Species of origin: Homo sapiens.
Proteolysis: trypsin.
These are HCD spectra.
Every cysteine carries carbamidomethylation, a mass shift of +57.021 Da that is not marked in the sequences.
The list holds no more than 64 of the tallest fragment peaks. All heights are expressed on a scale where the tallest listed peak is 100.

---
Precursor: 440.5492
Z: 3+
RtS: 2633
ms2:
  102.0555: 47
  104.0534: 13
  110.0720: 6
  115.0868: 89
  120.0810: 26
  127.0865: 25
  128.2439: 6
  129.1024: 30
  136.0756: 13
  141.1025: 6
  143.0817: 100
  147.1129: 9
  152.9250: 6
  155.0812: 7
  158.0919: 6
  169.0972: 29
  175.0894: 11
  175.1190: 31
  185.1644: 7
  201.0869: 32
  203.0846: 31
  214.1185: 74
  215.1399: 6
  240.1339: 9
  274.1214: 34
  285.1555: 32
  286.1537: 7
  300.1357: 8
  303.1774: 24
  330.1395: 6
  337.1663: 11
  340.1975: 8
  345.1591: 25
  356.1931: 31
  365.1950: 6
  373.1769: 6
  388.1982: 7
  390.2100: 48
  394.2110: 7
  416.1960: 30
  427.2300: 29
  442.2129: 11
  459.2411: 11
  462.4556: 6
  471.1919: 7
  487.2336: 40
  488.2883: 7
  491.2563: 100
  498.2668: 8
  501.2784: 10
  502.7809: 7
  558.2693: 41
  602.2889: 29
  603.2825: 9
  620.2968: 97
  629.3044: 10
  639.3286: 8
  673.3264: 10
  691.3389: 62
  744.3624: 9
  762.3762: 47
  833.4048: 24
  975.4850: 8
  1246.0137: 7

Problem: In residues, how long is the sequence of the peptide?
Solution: Number of residues: 14.

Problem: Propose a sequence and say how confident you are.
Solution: AAAMAAAAAETSQR
Assignment confidence: confident, 99%
Runners-up: none in contention

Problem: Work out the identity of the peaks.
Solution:
175.12	y1 +R
303.18	y2 +Q
390.21	y3 +S
491.26	y4 +T
620.30	y5 +E
691.34	y6 +A
762.38	y7 +A
833.40	y8 +A
975.49	y10 +AA
143.08	b2 +AA
214.12	b3 +A
345.16	b4 +M
416.20	b5 +A
487.23	b6 +A
558.27	b7 +A
629.30	b8 +A
158.09	y1-NH3
286.15	y2-NH3
602.29	y5-H2O
673.33	y6-H2O
337.17	y6-H2O++
744.36	y7-H2O
115.09	a2
388.20	a5
459.24	a6
175.09	internal-AM-CO
201.09	internal-AE
203.08	internal-AM
274.12	internal-AAM
285.16	internal-AAAA
102.06	imm. E
104.05	imm. M

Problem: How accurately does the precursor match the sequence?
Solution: A theoretical m/z of 440.5506 puts the error at -3.2 ppm.

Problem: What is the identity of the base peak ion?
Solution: Peak at m/z 143.0817, assigned b2: the first 2 residues (AA), charge 1+.

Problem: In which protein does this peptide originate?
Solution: NEDD4 family-interacting protein 2 (NDFIP2, Q9NV92), residues 194 to 207.